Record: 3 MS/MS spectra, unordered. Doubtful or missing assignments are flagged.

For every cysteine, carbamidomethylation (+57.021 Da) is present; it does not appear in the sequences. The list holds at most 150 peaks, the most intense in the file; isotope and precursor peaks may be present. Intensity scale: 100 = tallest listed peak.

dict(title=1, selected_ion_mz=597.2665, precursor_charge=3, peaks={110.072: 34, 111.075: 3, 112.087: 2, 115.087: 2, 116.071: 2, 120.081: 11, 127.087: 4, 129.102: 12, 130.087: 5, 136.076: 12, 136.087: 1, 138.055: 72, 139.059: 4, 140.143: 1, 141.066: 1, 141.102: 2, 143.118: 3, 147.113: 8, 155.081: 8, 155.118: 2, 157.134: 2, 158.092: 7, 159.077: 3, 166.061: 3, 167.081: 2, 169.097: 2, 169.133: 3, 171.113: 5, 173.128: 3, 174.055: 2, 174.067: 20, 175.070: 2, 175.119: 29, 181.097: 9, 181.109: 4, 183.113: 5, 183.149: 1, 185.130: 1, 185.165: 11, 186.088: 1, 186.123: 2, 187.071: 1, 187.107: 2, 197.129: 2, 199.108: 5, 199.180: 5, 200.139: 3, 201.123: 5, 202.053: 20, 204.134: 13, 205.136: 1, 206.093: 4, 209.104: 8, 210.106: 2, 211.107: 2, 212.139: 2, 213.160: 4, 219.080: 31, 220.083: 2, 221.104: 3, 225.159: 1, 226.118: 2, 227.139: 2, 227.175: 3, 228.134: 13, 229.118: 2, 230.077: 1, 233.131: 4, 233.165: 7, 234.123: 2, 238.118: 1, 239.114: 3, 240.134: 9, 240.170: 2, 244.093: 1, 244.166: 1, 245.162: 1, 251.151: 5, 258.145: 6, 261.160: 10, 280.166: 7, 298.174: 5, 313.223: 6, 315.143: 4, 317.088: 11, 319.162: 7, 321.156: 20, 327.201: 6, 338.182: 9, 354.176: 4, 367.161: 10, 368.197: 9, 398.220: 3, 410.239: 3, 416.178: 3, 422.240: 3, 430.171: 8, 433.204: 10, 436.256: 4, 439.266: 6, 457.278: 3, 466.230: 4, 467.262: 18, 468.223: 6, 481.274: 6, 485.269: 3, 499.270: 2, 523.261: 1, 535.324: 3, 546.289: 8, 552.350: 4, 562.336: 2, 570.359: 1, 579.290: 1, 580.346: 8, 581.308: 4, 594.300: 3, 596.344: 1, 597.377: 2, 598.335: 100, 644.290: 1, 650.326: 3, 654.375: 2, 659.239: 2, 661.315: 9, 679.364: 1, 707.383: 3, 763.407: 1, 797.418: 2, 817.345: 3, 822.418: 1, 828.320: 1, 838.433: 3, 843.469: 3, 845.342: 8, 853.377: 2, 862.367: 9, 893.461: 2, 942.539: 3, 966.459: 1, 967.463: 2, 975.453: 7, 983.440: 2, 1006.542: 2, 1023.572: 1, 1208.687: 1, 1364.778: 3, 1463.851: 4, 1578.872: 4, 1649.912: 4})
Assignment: no reliable match
Neutral mass: 1788.778 Da

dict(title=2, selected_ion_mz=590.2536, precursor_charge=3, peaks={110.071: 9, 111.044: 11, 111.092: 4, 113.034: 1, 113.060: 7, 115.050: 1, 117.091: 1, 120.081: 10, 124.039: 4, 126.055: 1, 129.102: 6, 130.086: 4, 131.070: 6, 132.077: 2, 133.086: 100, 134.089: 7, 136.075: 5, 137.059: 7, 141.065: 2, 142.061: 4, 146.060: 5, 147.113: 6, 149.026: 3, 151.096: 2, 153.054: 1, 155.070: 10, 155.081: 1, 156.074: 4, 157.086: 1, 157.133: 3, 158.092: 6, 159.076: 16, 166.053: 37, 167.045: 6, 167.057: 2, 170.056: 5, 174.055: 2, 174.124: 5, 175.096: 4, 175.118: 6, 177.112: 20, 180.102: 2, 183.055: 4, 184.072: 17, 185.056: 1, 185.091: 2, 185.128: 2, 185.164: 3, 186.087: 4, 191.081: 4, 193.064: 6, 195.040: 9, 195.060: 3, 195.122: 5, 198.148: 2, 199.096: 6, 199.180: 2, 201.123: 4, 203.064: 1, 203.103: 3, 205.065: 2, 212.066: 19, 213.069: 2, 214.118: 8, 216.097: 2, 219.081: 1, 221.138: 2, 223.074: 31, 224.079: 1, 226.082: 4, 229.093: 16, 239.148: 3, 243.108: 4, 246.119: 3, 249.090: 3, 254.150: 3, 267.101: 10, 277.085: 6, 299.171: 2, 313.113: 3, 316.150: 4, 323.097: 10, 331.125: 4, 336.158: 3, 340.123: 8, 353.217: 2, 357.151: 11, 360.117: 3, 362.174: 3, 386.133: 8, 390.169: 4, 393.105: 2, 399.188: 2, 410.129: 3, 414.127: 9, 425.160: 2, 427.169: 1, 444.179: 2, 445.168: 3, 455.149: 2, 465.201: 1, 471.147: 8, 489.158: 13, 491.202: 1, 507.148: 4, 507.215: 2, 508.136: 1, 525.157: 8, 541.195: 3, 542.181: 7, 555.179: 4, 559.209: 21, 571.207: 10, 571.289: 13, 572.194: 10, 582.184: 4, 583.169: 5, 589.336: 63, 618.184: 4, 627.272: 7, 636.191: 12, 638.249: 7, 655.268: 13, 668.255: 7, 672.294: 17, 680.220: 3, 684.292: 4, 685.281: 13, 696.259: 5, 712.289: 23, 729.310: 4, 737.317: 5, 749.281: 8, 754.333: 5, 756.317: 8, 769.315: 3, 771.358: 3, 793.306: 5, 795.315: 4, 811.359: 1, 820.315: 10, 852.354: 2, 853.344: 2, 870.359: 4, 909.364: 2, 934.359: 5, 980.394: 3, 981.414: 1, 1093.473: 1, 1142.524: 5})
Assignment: unknown
Neutral mass: 1767.739 Da

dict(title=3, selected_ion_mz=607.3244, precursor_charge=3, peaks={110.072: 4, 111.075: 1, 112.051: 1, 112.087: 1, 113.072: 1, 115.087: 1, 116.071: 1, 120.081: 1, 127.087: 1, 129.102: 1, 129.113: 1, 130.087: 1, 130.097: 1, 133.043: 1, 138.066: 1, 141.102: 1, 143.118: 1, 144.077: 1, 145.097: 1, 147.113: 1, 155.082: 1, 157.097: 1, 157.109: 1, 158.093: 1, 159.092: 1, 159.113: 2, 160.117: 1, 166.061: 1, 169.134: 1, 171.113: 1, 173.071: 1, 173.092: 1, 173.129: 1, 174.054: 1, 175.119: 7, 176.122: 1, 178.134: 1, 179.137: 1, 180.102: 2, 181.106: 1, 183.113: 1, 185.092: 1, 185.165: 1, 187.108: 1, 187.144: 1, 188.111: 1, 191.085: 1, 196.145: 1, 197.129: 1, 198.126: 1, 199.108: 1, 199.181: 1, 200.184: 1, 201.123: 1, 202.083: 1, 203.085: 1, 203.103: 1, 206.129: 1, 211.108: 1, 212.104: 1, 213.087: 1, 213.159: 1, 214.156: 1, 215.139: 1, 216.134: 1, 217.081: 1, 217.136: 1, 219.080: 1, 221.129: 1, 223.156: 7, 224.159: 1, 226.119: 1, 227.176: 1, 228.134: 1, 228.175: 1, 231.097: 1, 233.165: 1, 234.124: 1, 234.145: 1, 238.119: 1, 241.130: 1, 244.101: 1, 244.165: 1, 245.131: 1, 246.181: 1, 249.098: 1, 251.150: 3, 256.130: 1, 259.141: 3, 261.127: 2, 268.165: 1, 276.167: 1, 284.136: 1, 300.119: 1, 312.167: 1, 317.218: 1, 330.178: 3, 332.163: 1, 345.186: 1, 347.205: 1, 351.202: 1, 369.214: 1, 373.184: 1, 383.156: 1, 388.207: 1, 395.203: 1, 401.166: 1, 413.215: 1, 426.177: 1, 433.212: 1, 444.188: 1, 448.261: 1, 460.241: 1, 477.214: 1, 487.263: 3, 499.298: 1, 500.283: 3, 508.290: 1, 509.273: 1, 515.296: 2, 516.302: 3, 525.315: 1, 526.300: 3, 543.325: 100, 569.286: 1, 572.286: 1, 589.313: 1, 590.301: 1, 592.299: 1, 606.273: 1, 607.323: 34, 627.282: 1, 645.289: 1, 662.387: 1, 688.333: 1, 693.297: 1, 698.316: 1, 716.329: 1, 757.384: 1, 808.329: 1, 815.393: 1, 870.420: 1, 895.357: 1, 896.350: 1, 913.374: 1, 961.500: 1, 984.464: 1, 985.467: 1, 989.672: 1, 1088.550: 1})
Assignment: no peptide assigned
Neutral mass: 1818.951 Da

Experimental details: The study's record names Spodoptera frugiperda and Trichoplusia ni. Proteins were subjected to digestion with trypsin. Where isotope peaks gave a fragment's charge, it was converted to its singly charged m/z.